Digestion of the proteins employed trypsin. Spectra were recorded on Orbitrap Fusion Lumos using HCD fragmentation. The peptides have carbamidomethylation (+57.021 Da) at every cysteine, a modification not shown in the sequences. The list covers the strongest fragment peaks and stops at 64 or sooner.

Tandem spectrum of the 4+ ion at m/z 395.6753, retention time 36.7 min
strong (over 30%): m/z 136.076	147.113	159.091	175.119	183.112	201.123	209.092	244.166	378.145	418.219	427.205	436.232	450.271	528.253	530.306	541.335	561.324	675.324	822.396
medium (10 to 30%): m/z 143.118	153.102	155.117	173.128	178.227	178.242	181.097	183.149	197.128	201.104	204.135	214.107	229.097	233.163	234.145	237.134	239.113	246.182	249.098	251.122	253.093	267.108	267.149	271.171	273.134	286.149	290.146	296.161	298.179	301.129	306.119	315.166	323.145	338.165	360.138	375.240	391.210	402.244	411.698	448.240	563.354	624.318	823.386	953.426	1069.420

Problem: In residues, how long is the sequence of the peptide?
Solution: 12 residues in total.

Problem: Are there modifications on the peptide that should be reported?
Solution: No, nothing to report.

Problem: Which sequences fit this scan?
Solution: NDYHPMFFTHDR 99%

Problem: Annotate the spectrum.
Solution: 136.076 = imm. Y, 175.119 = y1, 214.107 = y3^2+, 290.146 = y2, 338.165 = y5^2+, 411.698 = y6^2+, 427.205 = y3, 528.253 = y4, 675.324 = y5, 822.396 = y6, 953.426 = y7

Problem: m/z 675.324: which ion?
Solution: The m/z 675.324 peak is y5, meaning the last 5 residues (FTHDR), charge 1+.

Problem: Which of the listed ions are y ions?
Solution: y1, y2, y3, y4, y5, y6 and y7.